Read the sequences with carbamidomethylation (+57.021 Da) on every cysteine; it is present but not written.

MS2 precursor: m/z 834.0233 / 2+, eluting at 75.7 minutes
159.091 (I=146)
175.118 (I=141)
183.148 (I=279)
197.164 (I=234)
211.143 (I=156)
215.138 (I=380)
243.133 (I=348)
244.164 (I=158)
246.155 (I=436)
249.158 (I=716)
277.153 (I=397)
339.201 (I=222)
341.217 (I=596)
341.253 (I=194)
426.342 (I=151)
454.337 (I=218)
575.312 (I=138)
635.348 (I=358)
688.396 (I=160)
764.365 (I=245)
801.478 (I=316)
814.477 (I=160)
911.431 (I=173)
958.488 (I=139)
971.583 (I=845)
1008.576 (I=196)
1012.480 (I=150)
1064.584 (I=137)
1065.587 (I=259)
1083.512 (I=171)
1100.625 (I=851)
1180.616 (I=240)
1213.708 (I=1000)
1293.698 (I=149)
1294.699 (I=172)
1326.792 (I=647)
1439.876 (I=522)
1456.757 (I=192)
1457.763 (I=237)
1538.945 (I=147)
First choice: KVIILEGILLLTDAR
ID confidence: high, 99%
Could also be: none
Modifications: none; Mass error: -4.3 ppm; Intensity explained: 54%; Cleavages seen: 11 of 14; Order not fixed by the main ion series: G7-I8, L11-D13
Assigned peaks:
159.091 (I=146) ?
175.118 (I=141) y(1)
183.148 (I=279) ?
197.164 (I=234) ?
211.143 (I=156) b(2)-17
215.138 (I=380) internal LT
243.133 (I=348) internal LE
244.164 (I=158) ?
246.155 (I=436) y(2)
249.158 (I=716) ?
277.153 (I=397) ?
339.201 (I=222) ?
341.217 (I=596) ?
341.253 (I=194) b(3)
426.342 (I=151) a(4)
454.337 (I=218) b(4)
575.312 (I=138) y(5)
635.348 (I=358) ?
688.396 (I=160) y(6)
764.365 (I=245) ?
801.478 (I=316) y(7)
814.477 (I=160) ?
911.431 (I=173) ?
958.488 (I=139) ?
971.583 (I=845) y(9)
1008.576 (I=196) ?
1012.480 (I=150) ?
1064.584 (I=137) ?
1065.587 (I=259) ?
1083.512 (I=171) ?
1100.625 (I=851) y(10)
1180.616 (I=240) ?
1213.708 (I=1000) y(11)
1293.698 (I=149) ?
1294.699 (I=172) ?
1326.792 (I=647) y(12)
1439.876 (I=522) y(13)
1456.757 (I=192) ?
1457.763 (I=237) ?
1538.945 (I=147) y(14)

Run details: The proteins had been digested by trypsin. The instrument in this experiment was Orbitrap Fusion Lumos; ions were fragmented by HCD.